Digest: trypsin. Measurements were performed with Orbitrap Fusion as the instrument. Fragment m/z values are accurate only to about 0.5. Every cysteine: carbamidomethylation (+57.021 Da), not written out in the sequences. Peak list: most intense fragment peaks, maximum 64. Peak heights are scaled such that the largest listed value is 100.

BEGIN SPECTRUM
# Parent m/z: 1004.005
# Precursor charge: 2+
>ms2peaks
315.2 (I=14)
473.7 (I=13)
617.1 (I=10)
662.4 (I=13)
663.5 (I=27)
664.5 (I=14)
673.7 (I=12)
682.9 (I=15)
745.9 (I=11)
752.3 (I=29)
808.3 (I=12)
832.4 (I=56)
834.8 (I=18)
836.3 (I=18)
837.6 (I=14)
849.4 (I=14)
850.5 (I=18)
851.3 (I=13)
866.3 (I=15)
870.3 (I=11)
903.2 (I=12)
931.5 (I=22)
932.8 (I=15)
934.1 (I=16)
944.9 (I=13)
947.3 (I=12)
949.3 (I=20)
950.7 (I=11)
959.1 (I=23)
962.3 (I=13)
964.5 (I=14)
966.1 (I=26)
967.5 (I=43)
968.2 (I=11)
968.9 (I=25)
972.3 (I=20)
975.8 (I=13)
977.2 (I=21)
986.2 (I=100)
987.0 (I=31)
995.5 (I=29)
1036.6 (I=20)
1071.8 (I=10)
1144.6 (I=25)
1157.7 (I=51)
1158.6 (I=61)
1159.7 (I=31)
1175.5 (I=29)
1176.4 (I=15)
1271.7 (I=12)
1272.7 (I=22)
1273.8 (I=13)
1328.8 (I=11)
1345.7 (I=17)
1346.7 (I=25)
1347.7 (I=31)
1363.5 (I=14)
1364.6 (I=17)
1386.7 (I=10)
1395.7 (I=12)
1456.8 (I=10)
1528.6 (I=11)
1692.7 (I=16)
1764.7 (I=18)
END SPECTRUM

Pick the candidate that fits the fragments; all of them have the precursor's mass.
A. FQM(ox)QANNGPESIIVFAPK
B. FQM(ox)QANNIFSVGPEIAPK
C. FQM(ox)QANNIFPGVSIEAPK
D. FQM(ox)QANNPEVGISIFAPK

D, i.e. FQM(ox)QANNPEVGISIFAPK.

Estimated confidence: 99%
Interpreted peaks: y3 (315.2); y6 (662.4); y8 (832.4); b7 (850.5); y16++ (866.3); y9 (931.5); b8 (947.3); y11 (1157.7); b10 (1175.5); b10 isotope (1176.4); y12 (1271.7); b12 (1345.7); y14 (1456.8); b14-NH3 (1528.6); b15 (1692.7)